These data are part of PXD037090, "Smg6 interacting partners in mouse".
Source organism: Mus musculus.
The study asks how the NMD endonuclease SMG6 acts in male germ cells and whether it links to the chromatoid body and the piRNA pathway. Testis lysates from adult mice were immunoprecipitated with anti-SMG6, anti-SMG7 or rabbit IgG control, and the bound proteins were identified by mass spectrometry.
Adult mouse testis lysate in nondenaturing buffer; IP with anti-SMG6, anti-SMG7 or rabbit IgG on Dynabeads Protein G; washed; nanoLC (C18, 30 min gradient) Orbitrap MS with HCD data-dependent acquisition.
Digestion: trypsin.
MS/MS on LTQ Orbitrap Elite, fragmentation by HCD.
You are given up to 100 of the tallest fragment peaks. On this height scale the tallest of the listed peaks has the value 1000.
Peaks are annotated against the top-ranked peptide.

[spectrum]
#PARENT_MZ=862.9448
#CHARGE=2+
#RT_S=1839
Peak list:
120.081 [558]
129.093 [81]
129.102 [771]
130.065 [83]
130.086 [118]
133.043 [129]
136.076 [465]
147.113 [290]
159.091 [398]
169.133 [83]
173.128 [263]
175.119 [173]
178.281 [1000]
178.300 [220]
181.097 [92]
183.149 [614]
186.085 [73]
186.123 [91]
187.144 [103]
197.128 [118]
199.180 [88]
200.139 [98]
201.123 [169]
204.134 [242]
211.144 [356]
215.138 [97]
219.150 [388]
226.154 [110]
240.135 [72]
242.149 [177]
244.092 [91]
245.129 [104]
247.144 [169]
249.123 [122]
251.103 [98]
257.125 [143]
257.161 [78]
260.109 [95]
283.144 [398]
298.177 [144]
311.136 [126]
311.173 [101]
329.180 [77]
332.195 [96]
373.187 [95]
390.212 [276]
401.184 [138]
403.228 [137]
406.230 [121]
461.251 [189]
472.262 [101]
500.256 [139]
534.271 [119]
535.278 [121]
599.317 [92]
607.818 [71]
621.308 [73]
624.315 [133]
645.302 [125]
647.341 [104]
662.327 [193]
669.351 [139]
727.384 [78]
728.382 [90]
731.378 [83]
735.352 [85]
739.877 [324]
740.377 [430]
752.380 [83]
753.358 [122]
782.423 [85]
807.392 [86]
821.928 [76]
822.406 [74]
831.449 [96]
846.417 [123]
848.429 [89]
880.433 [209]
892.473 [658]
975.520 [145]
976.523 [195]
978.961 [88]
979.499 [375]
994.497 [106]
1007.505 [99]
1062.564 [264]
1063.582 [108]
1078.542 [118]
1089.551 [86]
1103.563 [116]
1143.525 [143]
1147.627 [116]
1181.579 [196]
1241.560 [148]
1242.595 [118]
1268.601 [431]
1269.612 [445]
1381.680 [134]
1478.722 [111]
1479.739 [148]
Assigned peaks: imm(F) 120.081, y1-H2O 129.102, y1-NH3 130.086, imm(Y) 136.076, y1 147.113, imm(W) 159.091, y2-H2O 186.123, y2 204.134, a2 219.150, b2 247.144, PLS internal 298.177, y3-NH3 373.187, y3 390.212, PLSC internal 401.184, y4 461.251, PLSCV internal 500.256, y5 624.315, b7-H2O 728.382, y6-NH3 735.352, y13^2+ 739.877, y13^2+ M+1 740.377, y6 752.380, y7 880.433, y8 979.499, y10 1181.579, y11 1268.601, y11 M+1 1269.612, y12 1381.680
Interpretation: VFPLSCVVQQYAWGK (0.99)
PTMs: none; Formula: C82H121N19O20S; Error: -0.3 ppm; Share of listed intensity explained: 41%; Cleavages seen: 12 of 14; Protein match: Mannose-6-phosphate isomerase (Mpi, Q924M7); Location: 6-20; Taxon: Mus musculus; Residues whose order the peaks leave open: V1-F2, C6-V7